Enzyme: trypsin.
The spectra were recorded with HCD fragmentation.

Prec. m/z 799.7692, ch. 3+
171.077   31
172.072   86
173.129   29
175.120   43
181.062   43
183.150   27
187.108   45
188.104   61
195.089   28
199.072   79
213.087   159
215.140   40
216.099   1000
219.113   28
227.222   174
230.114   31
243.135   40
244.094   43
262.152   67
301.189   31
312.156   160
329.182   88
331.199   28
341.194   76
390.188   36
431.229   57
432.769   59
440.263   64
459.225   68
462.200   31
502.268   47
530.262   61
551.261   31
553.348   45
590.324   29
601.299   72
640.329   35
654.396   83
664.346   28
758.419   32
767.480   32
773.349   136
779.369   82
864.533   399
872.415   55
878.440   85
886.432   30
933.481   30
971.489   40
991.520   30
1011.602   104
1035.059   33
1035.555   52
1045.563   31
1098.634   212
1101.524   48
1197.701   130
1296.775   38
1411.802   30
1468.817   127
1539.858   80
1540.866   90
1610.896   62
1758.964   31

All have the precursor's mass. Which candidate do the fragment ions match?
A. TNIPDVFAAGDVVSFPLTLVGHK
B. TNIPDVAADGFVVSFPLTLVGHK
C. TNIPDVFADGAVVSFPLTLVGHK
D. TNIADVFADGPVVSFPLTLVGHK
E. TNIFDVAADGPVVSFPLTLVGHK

Best fit: A
A count of matched b and y ions gives 20 for A, 16 for B, 18 for C, 15 for D and 15 for E.

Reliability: 0.99
Fragment assignments:
  341.194 y3 +GHK
  440.263 y4 +V
  553.348 y5 +L
  654.396 y6 +T
  767.480 y7 +L
  864.533 y8 +P
  432.769 y8^2
  1011.602 y9 +F
  1098.634 y10 +S
  1197.701 y11 +V
  1296.775 y12 +V
  1411.802 y13 +D
  1468.817 y14 +G
  1539.858 y15 +A
  1610.896 y16 +A
  1035.059 y20^2
  216.099 b2 +TN
  329.182 b3 +I
  640.329 b6 +PDV
  1101.524 b11
  199.072 b2-17
  312.156 b3-17
  188.104 a2
  301.189 a3
  187.108 internal VS
  195.089 internal GH
  213.087 internal PD
  215.140 internal LT
  219.113 internal FA
  244.094 internal AGD
  431.229 internal VSFP
  459.225 internal PDVF
  530.262 internal PDVFA
  601.299 internal PDVFAA
  1035.555 y20^2 13C
  1540.866 y15 13C